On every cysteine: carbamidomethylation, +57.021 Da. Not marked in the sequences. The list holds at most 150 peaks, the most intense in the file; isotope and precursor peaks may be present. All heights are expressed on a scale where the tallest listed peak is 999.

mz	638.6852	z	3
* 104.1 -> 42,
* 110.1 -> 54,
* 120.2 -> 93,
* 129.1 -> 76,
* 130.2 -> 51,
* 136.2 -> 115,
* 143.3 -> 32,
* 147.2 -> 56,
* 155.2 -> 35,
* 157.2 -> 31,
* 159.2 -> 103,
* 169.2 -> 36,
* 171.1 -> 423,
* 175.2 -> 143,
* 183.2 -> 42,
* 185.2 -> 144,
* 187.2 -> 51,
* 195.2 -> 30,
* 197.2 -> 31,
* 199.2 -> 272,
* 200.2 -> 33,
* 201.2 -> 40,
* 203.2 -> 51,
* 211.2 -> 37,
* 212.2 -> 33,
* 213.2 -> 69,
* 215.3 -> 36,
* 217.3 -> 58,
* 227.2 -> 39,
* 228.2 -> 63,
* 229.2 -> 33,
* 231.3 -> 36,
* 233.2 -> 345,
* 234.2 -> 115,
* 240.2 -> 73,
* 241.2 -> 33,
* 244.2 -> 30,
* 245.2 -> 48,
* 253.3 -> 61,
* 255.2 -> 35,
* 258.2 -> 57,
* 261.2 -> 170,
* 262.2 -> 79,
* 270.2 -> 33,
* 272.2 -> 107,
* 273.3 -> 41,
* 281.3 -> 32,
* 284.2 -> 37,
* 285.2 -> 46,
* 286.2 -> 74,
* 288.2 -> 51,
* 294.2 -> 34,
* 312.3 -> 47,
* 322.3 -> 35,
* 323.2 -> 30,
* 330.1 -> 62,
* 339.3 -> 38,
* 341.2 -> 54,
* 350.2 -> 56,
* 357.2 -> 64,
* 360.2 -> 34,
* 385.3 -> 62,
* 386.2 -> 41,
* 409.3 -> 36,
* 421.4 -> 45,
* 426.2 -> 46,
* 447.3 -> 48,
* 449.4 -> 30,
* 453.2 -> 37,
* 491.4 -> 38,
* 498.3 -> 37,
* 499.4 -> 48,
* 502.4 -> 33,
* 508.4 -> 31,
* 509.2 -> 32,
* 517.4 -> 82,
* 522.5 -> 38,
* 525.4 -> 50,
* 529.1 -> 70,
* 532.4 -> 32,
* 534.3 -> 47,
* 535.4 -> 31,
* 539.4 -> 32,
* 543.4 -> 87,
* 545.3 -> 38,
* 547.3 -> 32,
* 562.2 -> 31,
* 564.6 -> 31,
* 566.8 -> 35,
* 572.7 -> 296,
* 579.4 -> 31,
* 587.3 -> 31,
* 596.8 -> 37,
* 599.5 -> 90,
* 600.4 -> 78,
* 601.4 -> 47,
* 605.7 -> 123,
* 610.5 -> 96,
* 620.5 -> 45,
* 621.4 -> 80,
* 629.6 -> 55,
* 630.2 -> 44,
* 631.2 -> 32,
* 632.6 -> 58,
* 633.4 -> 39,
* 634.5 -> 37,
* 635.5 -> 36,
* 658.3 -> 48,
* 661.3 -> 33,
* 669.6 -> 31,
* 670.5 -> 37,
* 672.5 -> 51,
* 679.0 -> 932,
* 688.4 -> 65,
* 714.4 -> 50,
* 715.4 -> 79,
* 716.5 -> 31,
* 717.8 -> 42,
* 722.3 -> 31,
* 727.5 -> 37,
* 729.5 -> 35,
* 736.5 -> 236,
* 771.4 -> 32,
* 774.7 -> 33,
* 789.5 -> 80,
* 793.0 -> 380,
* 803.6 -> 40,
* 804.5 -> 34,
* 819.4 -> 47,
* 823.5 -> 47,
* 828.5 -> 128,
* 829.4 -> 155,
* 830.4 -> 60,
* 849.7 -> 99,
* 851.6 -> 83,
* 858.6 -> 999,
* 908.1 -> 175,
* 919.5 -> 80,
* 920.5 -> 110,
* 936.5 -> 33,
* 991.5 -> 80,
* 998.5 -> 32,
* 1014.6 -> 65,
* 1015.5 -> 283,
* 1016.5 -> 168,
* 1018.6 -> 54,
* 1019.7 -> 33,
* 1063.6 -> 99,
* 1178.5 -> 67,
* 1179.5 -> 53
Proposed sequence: VVMLDHRPFFEGLVVR (0.99)
Mods: none
Elemental formula: C89H140N24O21S
Calculated monoisotopic mass: 1913.0346 Da
Precursor error: -0.4 ppm
Share of listed intensity explained: 40%
Protein match: Uncharacterized protein (SPN3US_0169, G5DER2)
Position in protein: 32-47
Protein's organism: Salmonella phage
Observed mass: 1913.034 Da
Order not shown by the fragments: P8-F10, G12-V15
Assigned peaks:
104.1: imm. M
110.1: imm. H
120.2: imm. F
171.1: a2
175.2: y1
199.2: b2
272.2: y5 2+
543.4: y5
572.7: y14 3+
605.7: y15 3+
610.5: y10 2+
672.5: y6
679.0: y11 2+
736.5: y12 2+
793.0: y13 2+
849.7: y14-H2O 2+
851.6: b7
858.6: y14 2+
908.1: y15 2+
1063.6: y9

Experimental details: This sample is of Salmonella phage SPN3US origin. Digested with trypsin. The measurements were made on Orbitrap Fusion Lumos. Fragments were measured at unit resolution, so match them within 0.5 m/z.